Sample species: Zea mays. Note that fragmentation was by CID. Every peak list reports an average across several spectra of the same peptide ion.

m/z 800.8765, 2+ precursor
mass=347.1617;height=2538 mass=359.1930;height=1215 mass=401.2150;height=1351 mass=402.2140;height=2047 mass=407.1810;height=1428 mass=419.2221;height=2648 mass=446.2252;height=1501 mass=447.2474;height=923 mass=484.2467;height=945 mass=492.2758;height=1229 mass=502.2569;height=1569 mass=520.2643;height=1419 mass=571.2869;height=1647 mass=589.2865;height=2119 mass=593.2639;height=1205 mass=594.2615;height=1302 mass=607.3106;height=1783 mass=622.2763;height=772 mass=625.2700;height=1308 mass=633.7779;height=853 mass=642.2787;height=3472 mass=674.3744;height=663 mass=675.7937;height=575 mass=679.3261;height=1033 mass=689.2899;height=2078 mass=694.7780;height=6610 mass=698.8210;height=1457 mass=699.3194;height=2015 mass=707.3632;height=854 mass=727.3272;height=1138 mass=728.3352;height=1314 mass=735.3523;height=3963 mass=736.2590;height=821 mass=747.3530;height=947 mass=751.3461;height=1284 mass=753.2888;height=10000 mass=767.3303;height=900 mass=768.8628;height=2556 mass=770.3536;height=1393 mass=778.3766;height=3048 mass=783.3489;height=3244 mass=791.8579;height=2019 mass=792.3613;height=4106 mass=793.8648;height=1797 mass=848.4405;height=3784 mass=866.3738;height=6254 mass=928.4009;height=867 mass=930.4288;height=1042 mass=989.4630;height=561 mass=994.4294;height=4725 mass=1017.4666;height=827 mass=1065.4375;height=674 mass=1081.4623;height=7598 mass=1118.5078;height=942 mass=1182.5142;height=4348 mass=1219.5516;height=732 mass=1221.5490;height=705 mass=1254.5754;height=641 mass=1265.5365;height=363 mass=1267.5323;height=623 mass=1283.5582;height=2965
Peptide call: FGITTSQIC[Carbamidomethyl]M[Oxidation]VGDR - 99%
PTMs: carbamidomethylation on C9 and oxidation on M10
Monoisotopic mass: 1599.7385 Da
Bonds covered: 11 of 13
Order taken from the database: G12-R14
Ions assigned:
mz,ion
753.2888,y6
1081.4623,y9
866.3738,y7
994.4294,y8
1182.5142,y10
792.3613,p-17(2+)
735.3523,b7
848.4405,b8
642.2787,y11(2+)
1283.5582,y11
419.2221,b4
768.8628,p-64(2+)
347.1617,y3
589.2865,b6-18
689.2899,y6-64
791.8579,p-18(2+)
699.3194,y12(2+) M+1
607.3106,b6
502.2569,b5-18
446.2252,y4
698.8210,y12(2+)
520.2643,b5
401.2150,b4-18
492.2758,a5
593.2639,y5
727.3272,y13(2+)
930.4288,y8-64
1118.5078,y10-64
707.3632,a7
633.7779,y11-17(2+)
1017.4666,y9-64
736.2590,y6-17
1219.5516,y11-64
1254.5754,b11
1265.5365,y11-18